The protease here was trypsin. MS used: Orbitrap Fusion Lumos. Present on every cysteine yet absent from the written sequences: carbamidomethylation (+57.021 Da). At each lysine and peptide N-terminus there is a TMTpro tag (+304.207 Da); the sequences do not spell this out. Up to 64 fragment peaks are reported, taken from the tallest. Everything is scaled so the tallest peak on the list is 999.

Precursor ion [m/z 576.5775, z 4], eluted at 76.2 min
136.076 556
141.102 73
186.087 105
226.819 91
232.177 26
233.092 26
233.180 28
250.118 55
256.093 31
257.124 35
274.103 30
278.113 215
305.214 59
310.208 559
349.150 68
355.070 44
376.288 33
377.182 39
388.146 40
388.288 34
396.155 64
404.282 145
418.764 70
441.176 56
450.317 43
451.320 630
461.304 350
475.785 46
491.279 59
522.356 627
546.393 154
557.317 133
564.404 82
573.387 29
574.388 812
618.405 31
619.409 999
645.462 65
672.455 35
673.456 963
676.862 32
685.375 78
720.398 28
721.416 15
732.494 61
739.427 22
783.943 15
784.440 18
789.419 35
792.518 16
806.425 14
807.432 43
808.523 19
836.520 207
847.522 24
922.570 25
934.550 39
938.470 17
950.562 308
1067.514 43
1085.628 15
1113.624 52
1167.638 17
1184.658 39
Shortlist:
1. VGIVYNYANASDLPAK (prob. 99%)
Mods: only the fixed ones
Precursor error: -0.4 ppm
Cleavages seen: 14 of 15
Precursor neutral mass: 2302.281 Da
Order not shown by the fragments: N9-A10
Explained peaks:
136.076 556 imm Y
141.102 73 ?
186.087 105 internal-AN
226.819 91 ?
232.177 26 ?
233.092 26 ?
233.180 28 ?
250.118 55 internal-YN-CO
256.093 31 internal-ASD-H2O
257.124 35 internal-ANA
274.103 30 internal-ASD
278.113 215 internal-YN
305.214 59 tag ion
310.208 559 y3++
349.150 68 internal-NYA
355.070 44 ?
376.288 33 a1+
377.182 39 internal-VYN
388.146 40 internal-NASD
388.288 34 ?
396.155 64 ?
404.282 145 b1+
418.764 70 ?
441.176 56 internal-YNY
450.317 43 ?
451.320 630 y1+
461.304 350 b2+
475.785 46 ?
491.279 59 ?
522.356 627 y2+
546.393 154 a3+
557.317 133 ?
564.404 82 ?
573.387 29 ?
574.388 812 b3+
618.405 31 ?
619.409 999 y3+
645.462 65 a4+
672.455 35 ?
673.456 963 b4+
676.862 32 ?
685.375 78 ?
720.398 28 ?
721.416 15 ?
732.494 61 y4+
739.427 22 ?
783.943 15 ?
784.440 18 ?
789.419 35 ?
792.518 16 ?
806.425 14 ?
807.432 43 ?
808.523 19 a5+
836.520 207 b5+
847.522 24 y5+
922.570 25 a6+
934.550 39 y6+
938.470 17 ?
950.562 308 b6+
1067.514 43 ?
1085.628 15 a7+
1113.624 52 b7+
1167.638 17 b8-NH3+
1184.658 39 b8+
Probable second peptide in the scan: WTQSMEVLK (3+, m/z 577.33): 564.40 = y2+, 720.40 = b3+, 792.52 = y4+, 807.43 = b4+, 938.47 = b5+, 1067.51 = b6+